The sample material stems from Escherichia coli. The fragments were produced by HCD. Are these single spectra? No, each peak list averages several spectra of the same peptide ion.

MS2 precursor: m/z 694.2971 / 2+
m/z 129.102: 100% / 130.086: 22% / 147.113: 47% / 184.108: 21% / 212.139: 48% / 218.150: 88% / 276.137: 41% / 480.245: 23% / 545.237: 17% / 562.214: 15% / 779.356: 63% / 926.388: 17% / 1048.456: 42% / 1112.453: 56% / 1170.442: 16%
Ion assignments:
  147.113 y1 +K
  218.150 y2 +A
  480.245 y4 +FD
  779.356 y7 +PSD
  926.388 y8 +M[Oxidation]
  1112.453 y10 +GE
  276.137 b2 +M[Oxidation]K
  1170.442 b10
  129.102 y1-H2O
  130.086 y1-NH3
  1048.456 y10-CH4SO
  212.139 b2-CH4SO
  545.237 b5-CH4SO
  562.214 internal PSDFD
Interpretation: M[Oxidation]KGEM[Oxidation]PSDFDAK - 99%
Elemental formula: C57H90N14O22S2 | Share of listed intensity explained: 97% | Cleavages seen: 6 of 11 | From protein: Transketolase 1 (tktA, P27302) | Organism: Escherichia coli